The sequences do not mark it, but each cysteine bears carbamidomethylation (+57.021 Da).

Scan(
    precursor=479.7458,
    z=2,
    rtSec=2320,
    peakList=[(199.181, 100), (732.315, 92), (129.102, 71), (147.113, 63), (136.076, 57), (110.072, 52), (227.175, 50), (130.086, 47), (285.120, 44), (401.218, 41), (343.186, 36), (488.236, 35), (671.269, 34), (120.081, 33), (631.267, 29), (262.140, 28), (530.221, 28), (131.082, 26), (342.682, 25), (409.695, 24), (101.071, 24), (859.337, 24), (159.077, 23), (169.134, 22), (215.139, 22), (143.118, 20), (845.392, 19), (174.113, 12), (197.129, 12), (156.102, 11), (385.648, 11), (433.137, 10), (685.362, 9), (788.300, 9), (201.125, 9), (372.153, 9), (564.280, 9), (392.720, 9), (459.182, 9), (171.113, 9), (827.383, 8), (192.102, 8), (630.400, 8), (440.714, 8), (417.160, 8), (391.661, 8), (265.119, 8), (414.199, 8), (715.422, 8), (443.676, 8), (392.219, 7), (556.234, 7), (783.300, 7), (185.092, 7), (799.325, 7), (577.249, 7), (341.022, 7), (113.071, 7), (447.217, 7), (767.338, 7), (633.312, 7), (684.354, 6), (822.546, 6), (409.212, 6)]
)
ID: ILTTASSHE
Probability: 0.99
Formula: C40H67N11O16 | Calculated monoisotopic mass: 957.4767 Da | Error: +0.3 ppm | Explained intensity: 33% | Protein match: UTP--glucose-1-phosphate uridylyltransferase (UGP2, Q16851)
Peak identities: y2 = 285.120 | y3 = 372.153 | y4 = 459.182 | y5 = 530.221 | y6 = 631.267 | y7 = 732.315 | y8 = 845.392 | b2 = 227.175 | y8-H2O = 827.383 | y8-H2O++ = 414.199 | a2 = 199.181 | imm. H = 110.072

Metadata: Organism of origin: Homo sapiens. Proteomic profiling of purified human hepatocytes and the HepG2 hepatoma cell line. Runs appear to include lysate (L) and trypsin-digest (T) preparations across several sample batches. Recorded for this sample: method: Q Exactive, LC-MS/MS. The technique used to fragment the peptides was HCD.